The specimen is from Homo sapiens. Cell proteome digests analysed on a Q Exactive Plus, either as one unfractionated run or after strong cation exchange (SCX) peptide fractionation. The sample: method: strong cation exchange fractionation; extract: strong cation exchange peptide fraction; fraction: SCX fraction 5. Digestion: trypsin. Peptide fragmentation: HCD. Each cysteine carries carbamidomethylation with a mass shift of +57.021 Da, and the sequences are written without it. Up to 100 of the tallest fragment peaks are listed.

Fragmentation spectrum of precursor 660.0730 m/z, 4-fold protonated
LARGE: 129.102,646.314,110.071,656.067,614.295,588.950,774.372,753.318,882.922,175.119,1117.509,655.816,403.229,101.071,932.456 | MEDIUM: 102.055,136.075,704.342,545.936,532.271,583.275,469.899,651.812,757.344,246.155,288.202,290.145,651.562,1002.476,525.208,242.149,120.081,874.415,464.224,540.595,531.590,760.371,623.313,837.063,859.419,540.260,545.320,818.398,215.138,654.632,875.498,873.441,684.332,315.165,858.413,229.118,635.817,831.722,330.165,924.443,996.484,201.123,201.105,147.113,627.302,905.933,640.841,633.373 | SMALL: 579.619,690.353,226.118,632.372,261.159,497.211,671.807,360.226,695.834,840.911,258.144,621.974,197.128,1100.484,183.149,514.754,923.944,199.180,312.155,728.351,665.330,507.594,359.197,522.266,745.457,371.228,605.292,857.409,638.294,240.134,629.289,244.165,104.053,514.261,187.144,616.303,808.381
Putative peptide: KGEKEQQEAIEHIDEVQNEIDR, secure, 99%
Modified residues: none; Elemental formula: C109H177N33O43; Cleavages seen: 15 of 21; Measured neutral mass: 2636.263 Da; Order not shown by the fragments: G2-E3, K4-E8, I10-E11
Fragment annotation:
m/z 175.119: y1
m/z 290.145: y2
m/z 403.229: y3
m/z 532.271: y4
m/z 646.314: y5
m/z 774.372: y6
m/z 873.441: y7
m/z 1002.476: y8
m/z 1117.509: y9
m/z 684.332: y11^2
m/z 840.911: y14^2
m/z 837.063: y21^3
m/z 315.165: b3
m/z 514.754: b9^2
m/z 635.817: b11^2
m/z 704.342: b12^2
m/z 469.899: b12^3
m/z 507.594: b13^3
m/z 818.398: b14^2
m/z 545.936: b14^3
m/z 882.922: b15^2
m/z 588.950: b15^3
m/z 932.456: b16^2
m/z 621.974: b16^3
m/z 996.484: b17^2
m/z 514.261: y4-H2O
m/z 629.289: y5-NH3
m/z 757.344: y6-NH3
m/z 1100.484: y9-NH3
m/z 627.302: b11-NH3^2
m/z 695.834: b12-NH3^2
m/z 874.415: b15-NH3^2
m/z 923.944: b16-NH3^2
m/z 655.816: parent-NH3^4
m/z 201.123: internal ID-CO
m/z 229.118: internal ID
m/z 240.134: internal EK-H2O
m/z 258.144: internal EK
m/z 101.071: immonium Q
m/z 102.055: immonium E
m/z 110.071: immonium H
m/z 656.067: parent-NH3^4 isotope
m/z 924.443: b16-NH3^2 isotope